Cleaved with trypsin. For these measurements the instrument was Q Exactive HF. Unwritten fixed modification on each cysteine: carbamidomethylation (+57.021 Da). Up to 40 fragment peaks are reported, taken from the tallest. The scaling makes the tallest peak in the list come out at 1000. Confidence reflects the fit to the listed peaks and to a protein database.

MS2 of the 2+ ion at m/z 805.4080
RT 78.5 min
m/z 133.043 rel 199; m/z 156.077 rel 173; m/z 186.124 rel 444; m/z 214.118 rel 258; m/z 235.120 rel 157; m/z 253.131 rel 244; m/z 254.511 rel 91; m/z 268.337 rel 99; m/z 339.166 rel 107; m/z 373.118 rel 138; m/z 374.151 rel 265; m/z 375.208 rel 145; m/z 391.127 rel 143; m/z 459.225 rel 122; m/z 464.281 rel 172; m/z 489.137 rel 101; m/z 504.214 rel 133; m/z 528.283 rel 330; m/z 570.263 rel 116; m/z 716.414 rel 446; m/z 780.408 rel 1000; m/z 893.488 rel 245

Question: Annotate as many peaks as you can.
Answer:
- 156.077: y(1)
- 253.131: y(2)
- 570.263: y(4)
- 780.408: y(6)
- 893.488: y(7)
- 214.118: b(2)
- 374.151: b(3)
- 235.120: y(2)-18
- 716.414: y(6)-64
- 186.124: a(2)
- 373.118: internal CTE-18
- 391.127: internal CTE
- 504.214: internal CTEL
- 528.283: internal PIM(+15.99)K(+42.01)
- 133.043: C(cam) immonium

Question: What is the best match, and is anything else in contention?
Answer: NVCTELLPIM(+15.99)K(+42.01)PH
Confidence: high
Could also be: none

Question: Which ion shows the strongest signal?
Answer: mz=780.408; ion=y(6); description=the last 6 residues (PIMKPH), charge 1+

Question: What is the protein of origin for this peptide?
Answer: Carbonyl reductase [NADPH] 3 (Cbr3, Q8K354), residues 120 to 132.

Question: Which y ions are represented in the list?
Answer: y1, y2, y4, y6 and y7.